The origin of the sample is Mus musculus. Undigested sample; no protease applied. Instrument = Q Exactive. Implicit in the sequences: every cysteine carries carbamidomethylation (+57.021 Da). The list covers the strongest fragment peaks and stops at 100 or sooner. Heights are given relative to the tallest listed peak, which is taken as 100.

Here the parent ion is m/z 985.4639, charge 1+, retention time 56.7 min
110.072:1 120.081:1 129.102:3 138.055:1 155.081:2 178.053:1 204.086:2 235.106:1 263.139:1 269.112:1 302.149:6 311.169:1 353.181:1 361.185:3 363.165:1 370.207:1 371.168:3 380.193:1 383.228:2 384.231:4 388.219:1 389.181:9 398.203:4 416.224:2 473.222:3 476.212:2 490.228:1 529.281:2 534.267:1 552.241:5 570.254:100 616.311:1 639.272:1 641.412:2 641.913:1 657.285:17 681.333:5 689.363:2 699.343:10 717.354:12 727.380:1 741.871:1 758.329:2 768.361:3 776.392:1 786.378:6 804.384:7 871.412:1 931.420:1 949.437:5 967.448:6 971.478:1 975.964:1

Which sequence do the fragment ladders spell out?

The precursor ion at m/z 985.4639 carries charge 1+, so its neutral mass is 984.457 Da.

y ladder from the C-terminus, baseline water + proton = 19.018:
y2 269.112: +250.094 = a gap (could be S + Y, in either order)
y(n) 570.254: +301.142 = a gap that this step does not resolve
y(n) 657.285: +87.031 = S
y(n) 758.329: +101.044 = T
y(n) 871.412: +113.083 = L/I
Difference between MH+ and the last y ion: 114.05 = a gap consistent with N, or G + G

The b series is read from the N-terminus and starts from a proton (1.007):
b(n) 717.354: +716.347 = a gap that this step does not resolve
b(n) 804.384: +87.030 = S
Remaining mass between the last b ion and MH+ - H2O: 163.07 = Y

Reading, N- to C-terminus: [114.05 Da]LTS[301.142 Da]SY (unresolved stretches are given as masses). Leu and Ile weigh the same, so both are written L.

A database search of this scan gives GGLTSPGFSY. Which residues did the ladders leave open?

The gap of 114.05 is GG, calculated 114.043.
The gap of 301.142 is PGF, calculated 301.143.
The whole peptide comes to 984.455 Da, against 984.457 measured.

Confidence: very strong
Peak labels: y2 (269.11), y5 (570.25), y6 (657.29), y7 (758.33), y8 (871.41), b8 (717.35), b9 (804.38), y5-H2O (552.24), y6-H2O (639.27), b5-H2O (398.20), b8-H2O (699.34), b9-H2O (786.38), a8 (689.36), a9 (776.39), precursor-H2O (967.45), internal PG (155.08), internal FS (235.11), internal PGF (302.15), internal SPGF (389.18), immonium F (120.08)